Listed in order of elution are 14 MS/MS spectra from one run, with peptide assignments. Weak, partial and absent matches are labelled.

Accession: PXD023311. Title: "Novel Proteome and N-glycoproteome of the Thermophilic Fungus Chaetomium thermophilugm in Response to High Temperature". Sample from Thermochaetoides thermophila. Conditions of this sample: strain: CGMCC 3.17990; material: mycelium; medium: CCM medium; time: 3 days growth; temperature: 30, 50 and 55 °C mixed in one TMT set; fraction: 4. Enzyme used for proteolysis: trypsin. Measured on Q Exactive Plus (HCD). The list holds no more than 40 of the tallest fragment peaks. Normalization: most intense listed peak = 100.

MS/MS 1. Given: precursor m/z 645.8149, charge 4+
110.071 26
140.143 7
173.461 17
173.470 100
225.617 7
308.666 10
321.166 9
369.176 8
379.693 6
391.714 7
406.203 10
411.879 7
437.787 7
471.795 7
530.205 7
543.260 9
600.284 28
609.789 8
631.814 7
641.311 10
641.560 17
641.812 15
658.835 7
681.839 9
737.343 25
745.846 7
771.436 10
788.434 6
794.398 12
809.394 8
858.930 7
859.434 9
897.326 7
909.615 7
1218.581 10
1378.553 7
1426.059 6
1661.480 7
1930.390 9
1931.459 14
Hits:
1. [TMT6plex]-DRDHSLHGNTPQQQHGHGSSR	90%
Explained peaks: 110.07: Imm-H, 308.67: b3(2+), 369.18: y7(2+), 406.20: y4, 543.26: y5, 600.28: y6, 609.79: y11(2+), 641.31: precursor-H2O(4+), 641.56: precursor-NH3(4+), 641.81: precursor-NH3(4+) iso1, 681.84: b10(2+), 737.34: y7, 745.85: y14(2+), 794.40: b12(2+), 1218.58: y11

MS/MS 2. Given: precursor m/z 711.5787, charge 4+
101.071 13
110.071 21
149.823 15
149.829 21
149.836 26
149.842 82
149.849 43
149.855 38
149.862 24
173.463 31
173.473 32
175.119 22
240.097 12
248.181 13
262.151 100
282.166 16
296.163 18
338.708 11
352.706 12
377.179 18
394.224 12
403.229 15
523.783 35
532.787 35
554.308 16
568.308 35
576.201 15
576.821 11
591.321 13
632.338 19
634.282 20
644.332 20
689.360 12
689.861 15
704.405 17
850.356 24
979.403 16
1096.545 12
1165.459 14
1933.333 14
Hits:
1. [TMT6plex]-HSHITTTGAQGGSQSGEESEQENSR	90%
Explained peaks: 101.07: Imm-Q, 110.07: Imm-H, 175.12: y1, 262.15: y2, 296.16: b3(2+), 352.71: b4(2+), 394.22: b5-H2O(2+), 403.23: b5(2+), 523.78: b8-H2O(2+), 532.79: b8(2+), 568.31: b9(2+), 591.32: b3, 632.34: b10(2+), 689.36: b12(2+), 689.86: b12(2+) iso1, 704.41: b4

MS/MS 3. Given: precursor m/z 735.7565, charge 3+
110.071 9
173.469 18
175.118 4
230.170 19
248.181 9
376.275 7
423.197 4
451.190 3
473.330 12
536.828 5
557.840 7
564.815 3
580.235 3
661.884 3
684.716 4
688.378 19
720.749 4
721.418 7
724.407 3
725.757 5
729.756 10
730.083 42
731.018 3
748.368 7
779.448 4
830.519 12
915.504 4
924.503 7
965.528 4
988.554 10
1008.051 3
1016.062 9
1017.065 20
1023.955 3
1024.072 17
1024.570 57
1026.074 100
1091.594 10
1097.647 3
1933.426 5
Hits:
1. [TMT6plex]-NK[TMT6plex]EQRPQSASGSTK[TMT6plex]	90%
Explained peaks: 230.17: cleaved tag, 376.28: y1, 557.84: b5(2+), 661.88: b7-NH3(2+), 688.38: y11(2+), 729.76: precursor-H2O(3+), 730.08: precursor-NH3(3+), 779.45: y6, 830.52: b3, 915.50: b13(2+), 1091.59: y9, 1097.65: b5-NH3

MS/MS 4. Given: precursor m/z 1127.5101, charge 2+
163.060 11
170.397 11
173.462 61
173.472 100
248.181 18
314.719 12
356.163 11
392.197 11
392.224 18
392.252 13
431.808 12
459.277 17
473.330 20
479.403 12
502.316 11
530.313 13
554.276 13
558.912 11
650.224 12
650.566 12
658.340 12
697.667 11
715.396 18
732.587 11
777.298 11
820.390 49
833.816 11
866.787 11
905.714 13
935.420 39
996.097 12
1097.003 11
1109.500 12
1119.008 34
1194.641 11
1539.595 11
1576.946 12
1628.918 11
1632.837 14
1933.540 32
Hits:
1. [TMT6plex]-GTAAGGAGSSGSGGDDVGSGGSSGGR	60%
Explained peaks: 459.28: b3, 502.32: a4, 530.31: b4, 715.40: b7, 820.39: y10, 935.42: y11, 1119.01: precursor-NH3(2+)

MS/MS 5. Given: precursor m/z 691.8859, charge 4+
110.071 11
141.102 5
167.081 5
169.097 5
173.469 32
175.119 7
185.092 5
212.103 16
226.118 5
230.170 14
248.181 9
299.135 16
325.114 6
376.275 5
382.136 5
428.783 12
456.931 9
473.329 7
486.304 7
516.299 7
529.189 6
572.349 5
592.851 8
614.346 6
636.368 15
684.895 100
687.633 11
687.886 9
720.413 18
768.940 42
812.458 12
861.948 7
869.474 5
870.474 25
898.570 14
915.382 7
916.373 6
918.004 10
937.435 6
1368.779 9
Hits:
1. [TMT6plex]-K[TMT6plex]GGQAAATGSSSSSSADQK[TMT6plex]PVR	90%
Explained peaks: 175.12: y1, 230.17: cleaved tag, 428.78: y5(2+), 486.30: b6(2+), 572.35: b8(2+), 687.63: precursor-NH3(4+), 687.89: b11(2+), 861.95: b15(2+)

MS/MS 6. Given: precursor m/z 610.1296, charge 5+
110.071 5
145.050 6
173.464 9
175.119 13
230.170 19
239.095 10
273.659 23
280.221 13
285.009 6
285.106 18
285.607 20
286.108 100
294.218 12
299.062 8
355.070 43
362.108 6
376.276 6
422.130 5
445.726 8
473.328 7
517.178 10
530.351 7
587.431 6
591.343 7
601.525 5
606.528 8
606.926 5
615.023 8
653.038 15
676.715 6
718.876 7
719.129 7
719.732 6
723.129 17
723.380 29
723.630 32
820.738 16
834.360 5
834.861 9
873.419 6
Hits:
1. [TMT6plex]-K[TMT6plex]PETNEK[TMT6plex]AEGANAEGTADNTRR	90%
Explained peaks: 175.12: y1, 230.17: cleaved tag, 273.66: y4(2+), 294.22: b1(2+), 445.73: y8(2+), 587.43: b1, 591.34: b10(3+), 606.53: precursor-H2O(5+), 615.02: b11(3+), 653.04: b12(3+), 676.72: b13(3+), 719.73: b14(3+), 820.74: y21(3+), 873.42: y8-NH3

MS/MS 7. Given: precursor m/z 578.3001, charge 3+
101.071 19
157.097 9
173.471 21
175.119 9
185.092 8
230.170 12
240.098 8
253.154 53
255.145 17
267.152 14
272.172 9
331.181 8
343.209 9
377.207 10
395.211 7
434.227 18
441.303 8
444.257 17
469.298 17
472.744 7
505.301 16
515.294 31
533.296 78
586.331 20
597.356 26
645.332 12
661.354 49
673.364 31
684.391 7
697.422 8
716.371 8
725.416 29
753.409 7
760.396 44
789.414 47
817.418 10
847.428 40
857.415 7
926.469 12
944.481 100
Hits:
1. [TMT6plex]-M[Oxidation]GVQQPSSSAATAPR	99%
Explained peaks: 101.07: Imm-Q, 157.10: int. GV, 175.12: y1, 185.09: int. PS, 230.17: cleaved tag, 255.15: y2-NH3, 272.17: y2, 343.21: y3, 377.21: b1, 434.23: b2, 444.26: y4, 469.30: b3-CH4SO, 472.74: y10(2+), 505.30: a3, 515.29: y5, 533.30: b3, 586.33: y6, 597.36: b4-CH4SO, 661.35: b4, 673.36: y7, 725.42: b5-CH4SO, 760.40: y8, 789.41: b5, 847.43: y9, 926.47: y10-H2O, 944.48: y10

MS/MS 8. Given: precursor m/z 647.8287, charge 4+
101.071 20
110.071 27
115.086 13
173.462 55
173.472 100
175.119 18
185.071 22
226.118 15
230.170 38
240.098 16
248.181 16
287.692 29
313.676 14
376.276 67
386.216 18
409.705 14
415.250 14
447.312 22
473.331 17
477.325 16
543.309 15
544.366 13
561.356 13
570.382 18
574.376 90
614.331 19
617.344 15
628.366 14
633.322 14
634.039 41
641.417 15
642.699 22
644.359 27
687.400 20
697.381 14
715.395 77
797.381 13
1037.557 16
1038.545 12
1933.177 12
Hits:
1. [TMT6plex]-M[Oxidation]QQQGAMGHPQAM[Oxidation]GQATPTK[TMT6plex]	35%
2. [TMT6plex]-M[Oxidation]QQQGAM[Oxidation]GHPQAMGQATPTK[TMT6plex]	25%
Positional isomers that this scan does not fully resolve.
Explained peaks, taking the likeliest candidate: 101.07: Imm-Q, 110.07: Imm-H, 230.17: cleaved tag, 287.69: y3(2+), 376.28: y1, 477.33: y2, 574.38: y3, 633.32: b3, 697.38: b4-CH4SO

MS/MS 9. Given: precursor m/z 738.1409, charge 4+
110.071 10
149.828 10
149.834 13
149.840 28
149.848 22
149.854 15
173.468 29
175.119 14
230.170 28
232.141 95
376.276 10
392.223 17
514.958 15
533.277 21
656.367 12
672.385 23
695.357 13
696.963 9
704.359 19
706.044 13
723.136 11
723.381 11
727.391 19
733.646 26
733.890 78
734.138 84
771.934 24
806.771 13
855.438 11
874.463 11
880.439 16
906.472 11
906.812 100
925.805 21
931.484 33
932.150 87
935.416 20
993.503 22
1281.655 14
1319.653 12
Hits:
1. [TMT6plex]-TSDTEGDK[TMT6plex]DK[TMT6plex]PSSNRPSLDGR	90%
Explained peaks: 175.12: y1, 230.17: cleaved tag, 232.14: y2, 514.96: y12(3+), 533.28: b3, 672.39: y14(3+), 704.36: b9(2+), 733.65: precursor-H2O(4+), 733.89: precursor-NH3(4+), 734.14: precursor-NH3(4+) iso1, 771.93: y12(2+), 874.46: b10-NH3(2+), 906.81: b19(3+), 935.42: b7

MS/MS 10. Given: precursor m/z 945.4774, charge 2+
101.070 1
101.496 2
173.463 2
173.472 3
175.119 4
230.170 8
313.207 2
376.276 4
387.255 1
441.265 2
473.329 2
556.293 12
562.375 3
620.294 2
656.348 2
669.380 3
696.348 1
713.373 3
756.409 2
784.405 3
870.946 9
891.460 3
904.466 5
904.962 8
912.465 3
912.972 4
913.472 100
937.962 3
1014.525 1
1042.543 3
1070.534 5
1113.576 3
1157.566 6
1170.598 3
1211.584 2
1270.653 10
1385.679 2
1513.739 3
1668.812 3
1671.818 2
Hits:
1. [TMT6plex]-M[Oxidation]QDLSGTQAGPNAQAR	90%
Explained peaks: 101.07: Imm-Q, 175.12: y1, 230.17: cleaved tag, 441.27: b2-CH4SO, 556.29: b3-CH4SO, 620.29: b3, 656.35: y6, 669.38: b4-CH4SO, 696.35: y7-NH3, 713.37: y7, 756.41: b5-CH4SO, 784.41: y8, 912.47: y9, 913.47: precursor-CH4SO(2+), 1042.54: b8-CH4SO, 1070.53: y11, 1113.58: b9-CH4SO, 1157.57: y12, 1170.60: b10-CH4SO, 1270.65: y13, 1385.68: y14, 1513.74: y15

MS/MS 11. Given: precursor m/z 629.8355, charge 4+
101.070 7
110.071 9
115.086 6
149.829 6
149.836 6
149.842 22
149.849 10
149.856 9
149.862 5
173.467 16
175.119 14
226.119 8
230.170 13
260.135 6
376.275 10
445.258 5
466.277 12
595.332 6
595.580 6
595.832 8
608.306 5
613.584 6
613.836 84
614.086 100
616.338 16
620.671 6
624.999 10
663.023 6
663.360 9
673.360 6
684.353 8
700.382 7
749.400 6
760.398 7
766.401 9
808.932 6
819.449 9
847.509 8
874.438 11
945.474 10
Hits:
1. [TMT6plex]-QRPGM[Oxidation]MQLERPQPQQPPPR	30%
2. [TMT6plex]-QRPGMM[Oxidation]QLERPQPQQPPPR	30%
Positional isomers that this scan does not fully resolve.
Explained peaks, taking the likeliest candidate: 101.07: Imm-Q, 175.12: y1, 230.17: cleaved tag, 466.28: y4, 613.84: precursor-CH4SO(4+), 614.09: precursor-CH4SO(4+) iso1, 684.35: b15(3+), 819.45: y7

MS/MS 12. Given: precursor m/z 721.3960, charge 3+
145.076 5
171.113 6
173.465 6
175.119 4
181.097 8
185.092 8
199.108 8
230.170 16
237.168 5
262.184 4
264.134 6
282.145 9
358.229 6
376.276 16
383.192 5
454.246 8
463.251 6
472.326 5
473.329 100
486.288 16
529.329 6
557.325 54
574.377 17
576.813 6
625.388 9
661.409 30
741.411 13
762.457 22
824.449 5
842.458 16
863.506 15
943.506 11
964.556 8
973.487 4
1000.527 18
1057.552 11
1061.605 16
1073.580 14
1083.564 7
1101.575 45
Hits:
1. [TMT6plex]-QQAPSTTGTPTTTSTPK[TMT6plex]	99%
Explained peaks: 171.11: int. TP-CO, 181.10: int. TP-H2O, 185.09: int. PS, 199.11: int. TP, 230.17: cleaved tag, 237.17: y2(2+), 358.23: b1, 376.28: y1, 473.33: y2, 486.29: b2, 529.33: a3, 557.33: b3, 574.38: y3, 661.41: y4, 741.41: b5, 762.46: y5, 824.45: b6-H2O, 842.46: b6, 863.51: y6, 943.51: b7, 964.56: y7, 1000.53: b8, 1061.61: y8, 1073.58: a9, 1083.56: b9-H2O, 1101.58: b9

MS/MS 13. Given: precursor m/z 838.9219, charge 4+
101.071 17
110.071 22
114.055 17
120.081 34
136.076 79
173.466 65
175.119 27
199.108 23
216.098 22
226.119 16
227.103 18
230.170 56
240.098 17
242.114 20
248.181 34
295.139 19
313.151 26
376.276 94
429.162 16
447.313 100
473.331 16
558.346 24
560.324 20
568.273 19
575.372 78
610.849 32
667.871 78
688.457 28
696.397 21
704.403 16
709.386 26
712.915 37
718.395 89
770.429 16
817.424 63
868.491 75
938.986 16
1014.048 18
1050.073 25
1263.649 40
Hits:
1. [Acetyl]-AQPSQSSVPESDAGSFPVDIHK[TMT6plex]PFTPAER	90%
Explained peaks: 101.07: Imm-Q, 110.07: Imm-H, 114.06: b1, 120.08: Imm-F, 175.12: y1, 216.10: int. AGS, 230.17: cleaved tag, 242.11: b2, 295.14: int. QPS-H2O, 313.15: int. QPS, 429.16: int. PESD, 704.40: y10-NH3(2+), 712.92: y10(2+), 770.43: y11(2+), 817.42: y7, 868.49: y13(2+), 1014.05: y16(2+), 1263.65: y21(2+)

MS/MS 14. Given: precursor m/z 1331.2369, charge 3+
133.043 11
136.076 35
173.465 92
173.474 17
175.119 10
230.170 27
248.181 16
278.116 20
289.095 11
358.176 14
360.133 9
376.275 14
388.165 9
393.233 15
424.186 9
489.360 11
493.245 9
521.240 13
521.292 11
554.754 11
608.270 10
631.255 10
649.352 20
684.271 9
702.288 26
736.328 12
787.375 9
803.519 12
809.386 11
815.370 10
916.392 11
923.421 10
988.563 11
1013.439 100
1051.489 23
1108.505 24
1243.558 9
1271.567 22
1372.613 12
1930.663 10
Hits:
1. [TMT6plex]-YQQC[Carbamidomethyl]GGQGYTGC[Carbamidomethyl]TQC[Carbamidomethyl]VPGSTC[Carbamidomethyl]QAISPPYYSQC[Carbamidomethyl]V	90%
Explained peaks: 133.04: Imm-C(cam), 136.08: Imm-Y, 230.17: cleaved tag, 278.12: y2, 289.10: int. QC[Carbamidomethyl], 358.18: int. PPY, 360.13: int. C[Carbamidomethyl]QA, 388.17: y3-H2O, 393.23: b1, 424.19: int. PYY, 521.24: int. PPYY, 521.29: b2, 608.27: int. PPYYS, 631.26: int. PGSTC[Carbamidomethyl]Q, 649.35: b3, 736.33: int. PPYYSQ, 809.39: b4, 916.39: y7, 923.42: b6, 1013.44: y8, 1051.49: b7, 1108.51: b8, 1271.57: b9, 1372.61: b10